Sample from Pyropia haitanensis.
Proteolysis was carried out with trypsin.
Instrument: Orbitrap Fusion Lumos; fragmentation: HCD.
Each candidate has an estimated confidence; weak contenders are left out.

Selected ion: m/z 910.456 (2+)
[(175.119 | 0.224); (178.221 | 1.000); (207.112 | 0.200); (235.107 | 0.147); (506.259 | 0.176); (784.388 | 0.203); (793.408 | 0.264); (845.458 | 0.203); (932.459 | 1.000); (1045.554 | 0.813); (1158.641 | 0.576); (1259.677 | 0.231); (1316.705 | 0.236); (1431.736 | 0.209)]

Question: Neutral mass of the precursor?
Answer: 1818.897 Da, where the mass equals 2 times (m/z − 1.00728).

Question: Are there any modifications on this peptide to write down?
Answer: The answer is no.

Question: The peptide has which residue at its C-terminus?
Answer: Arginine, i.e. R.

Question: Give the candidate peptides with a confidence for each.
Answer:
- AYGPDGTLLSTTHSMLR (almost certain)

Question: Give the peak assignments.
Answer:
mz,ion
932.459,y8
1045.554,y9
1158.641,y10
793.408,y15^2+
1316.705,y12
1259.677,y11
175.119,y1
1431.736,y13
784.388,y15-18^2+
207.112,a2
235.107,b2

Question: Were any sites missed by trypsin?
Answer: None present.

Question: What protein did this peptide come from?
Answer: Uncharacterized protein (I4F81_001071, A0ACC3BKH0, Pyropia yezoensis), residues 354 to 370.

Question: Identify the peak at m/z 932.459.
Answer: The ion observed at m/z 932.459 is y8. It represents the last 8 residues (STTHSMLR), charge 1+.

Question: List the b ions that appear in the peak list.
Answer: b2.